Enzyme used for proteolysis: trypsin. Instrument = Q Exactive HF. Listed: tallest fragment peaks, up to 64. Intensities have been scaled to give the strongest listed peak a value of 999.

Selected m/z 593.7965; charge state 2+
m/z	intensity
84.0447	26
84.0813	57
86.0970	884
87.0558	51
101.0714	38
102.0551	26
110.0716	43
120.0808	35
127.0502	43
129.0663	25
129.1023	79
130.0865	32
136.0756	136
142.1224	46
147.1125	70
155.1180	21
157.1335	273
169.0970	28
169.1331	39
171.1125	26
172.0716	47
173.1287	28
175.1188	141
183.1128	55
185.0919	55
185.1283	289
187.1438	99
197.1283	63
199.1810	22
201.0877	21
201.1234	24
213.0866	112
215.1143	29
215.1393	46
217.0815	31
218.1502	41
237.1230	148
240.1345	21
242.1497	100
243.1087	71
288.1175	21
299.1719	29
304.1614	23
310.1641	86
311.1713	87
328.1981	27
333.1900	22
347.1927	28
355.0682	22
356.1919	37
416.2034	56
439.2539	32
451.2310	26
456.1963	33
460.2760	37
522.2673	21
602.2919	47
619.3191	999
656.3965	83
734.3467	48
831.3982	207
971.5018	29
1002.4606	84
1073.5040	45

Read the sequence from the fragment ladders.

The neutral mass is 1185.578 Da for the 2+ precursor at m/z 593.7965.

y ions: C-terminus first, starting mass water plus a proton (19.018):
y1 175.1188: +156.1010 = R
y2 304.1614: +129.0426 = E
y3 451.2310: +147.0696 = F
y4 522.2673: +71.0363 = A
y5 619.3191: +97.0518 = P
y6 734.3467: +115.0276 = D
y7 831.3982: +97.0515 = P
y9 1002.4606: +171.0624 = a gap, perhaps G + N
y10 1073.5040: +71.0434 = A
Whole peptide (MH+) minus the last y ion: 113.08 = L/I

b series (read from the N-terminus; start 1.007, a proton):
b2 185.1283: +184.1210 = a gap, perhaps A + L/I
b3 242.1497: +57.0214 = G
b4 356.1919: +114.0422 = N

The assignment is IAGNPDPAFER, and calculation gives its mass as 1185.578 Da. The ladders do not distinguish L from I.

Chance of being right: 99%
Annotated peaks:
mz,ion
619.3191,y5
86.0970,imm(L/I)
185.1283,b2
157.1335,a2
831.3982,y7
175.1188,y1
213.0866,internal-PD
242.1497,b3
310.1641,y5++
1002.4606,y9
243.1087,internal-AGN
416.2034,y7++
185.0919,internal-PD-CO
87.0558,imm(N)
734.3467,y6
602.2919,y5-NH3
172.0716,internal-GN
1073.5040,y10
101.0714,internal-AG-CO
356.1919,b4
120.0808,imm(F)
169.0970,internal-PA
328.1981,a4
451.2310,y3
84.0447,imm(E-H2O)
102.0551,imm(E)
129.0663,internal-AG
304.1614,y2
522.2673,y4